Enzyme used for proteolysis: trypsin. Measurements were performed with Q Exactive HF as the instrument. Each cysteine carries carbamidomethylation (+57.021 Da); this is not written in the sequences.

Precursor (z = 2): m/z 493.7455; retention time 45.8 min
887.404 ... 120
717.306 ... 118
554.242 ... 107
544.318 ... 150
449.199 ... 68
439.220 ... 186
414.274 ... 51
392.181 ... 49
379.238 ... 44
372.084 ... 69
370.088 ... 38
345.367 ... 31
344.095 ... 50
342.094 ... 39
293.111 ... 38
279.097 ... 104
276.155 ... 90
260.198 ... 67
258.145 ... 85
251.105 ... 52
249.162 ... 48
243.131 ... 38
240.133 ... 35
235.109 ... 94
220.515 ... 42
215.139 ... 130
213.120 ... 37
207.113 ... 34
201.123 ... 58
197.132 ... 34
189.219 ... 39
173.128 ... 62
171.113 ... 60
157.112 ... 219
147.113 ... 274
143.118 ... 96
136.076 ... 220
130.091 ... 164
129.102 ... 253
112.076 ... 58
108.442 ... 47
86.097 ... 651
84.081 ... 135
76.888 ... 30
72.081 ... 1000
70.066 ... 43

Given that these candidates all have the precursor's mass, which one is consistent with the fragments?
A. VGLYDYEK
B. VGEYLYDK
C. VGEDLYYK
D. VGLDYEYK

Answer: A

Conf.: 99%
Labelled peaks: imm. V at 72.081; imm. K-NH3 at 84.081; imm. L/I at 86.097; a2 at 129.102; imm. Y at 136.076; GL-CO internal at 143.118; y1 at 147.113; GL internal at 171.113; YD-CO internal at 251.105; y2-H2O at 258.145; y2 at 276.155; YD internal at 279.097; YE internal at 293.111; LYD internal at 392.181; y3 at 439.220; GLYD internal at 449.199; y4 at 554.242; y5 at 717.306; y7 at 887.404